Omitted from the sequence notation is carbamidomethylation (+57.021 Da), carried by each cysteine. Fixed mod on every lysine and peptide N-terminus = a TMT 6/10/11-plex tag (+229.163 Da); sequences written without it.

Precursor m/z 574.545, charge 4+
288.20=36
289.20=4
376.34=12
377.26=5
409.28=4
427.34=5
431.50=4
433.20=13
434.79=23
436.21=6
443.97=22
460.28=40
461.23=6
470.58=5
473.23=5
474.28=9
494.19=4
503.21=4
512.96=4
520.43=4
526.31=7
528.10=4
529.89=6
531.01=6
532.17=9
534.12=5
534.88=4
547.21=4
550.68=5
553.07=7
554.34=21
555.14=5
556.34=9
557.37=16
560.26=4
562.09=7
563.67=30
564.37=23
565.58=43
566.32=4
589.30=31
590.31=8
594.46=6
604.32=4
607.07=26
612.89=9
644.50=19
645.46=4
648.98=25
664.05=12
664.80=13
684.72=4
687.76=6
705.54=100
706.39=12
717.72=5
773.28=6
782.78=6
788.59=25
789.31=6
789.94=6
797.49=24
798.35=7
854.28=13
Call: MEGGGAEVHAQLPSLEGDLR
Match confidence: very high
Modified residues: only the fixed ones
Formula: C94[13C]4H160N27[15N]O33S
Calculated mass: 2294.1528 Da
Protein: Neuroblast differentiation-associated protein AHNAK (AHNAK, Q09666)
Location: 5248-5267
Taxon: Homo sapiens
Observed mass: 2294.151 Da
Explained peaks: 288.20 y(2) | 460.28 y(4) | 589.30 y(5) | 443.97 y(8)^2+ | 564.37 y(10)^2+ | 547.21 b(3) | 604.32 b(4) | 648.98 b(11)^2+ | 705.54 b(12)^2+ | 797.49 b(14)^2+ | 854.28 b(15)^2+ | 788.59 b(14)-H2O^2+ | 461.23 y(4) 13C | 590.31 y(5) 13C

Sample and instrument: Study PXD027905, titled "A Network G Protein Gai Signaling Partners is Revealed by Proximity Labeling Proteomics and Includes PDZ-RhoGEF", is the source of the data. Sampled organism(s): Homo sapiens. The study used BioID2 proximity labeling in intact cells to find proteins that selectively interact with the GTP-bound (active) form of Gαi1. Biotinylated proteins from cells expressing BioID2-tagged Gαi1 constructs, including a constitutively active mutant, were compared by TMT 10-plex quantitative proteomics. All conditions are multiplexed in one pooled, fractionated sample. The sample was digested using trypsin. Fragmentation: CID; instrument: Orbitrap Fusion. Fragment m/z values are accurate only to about 0.5.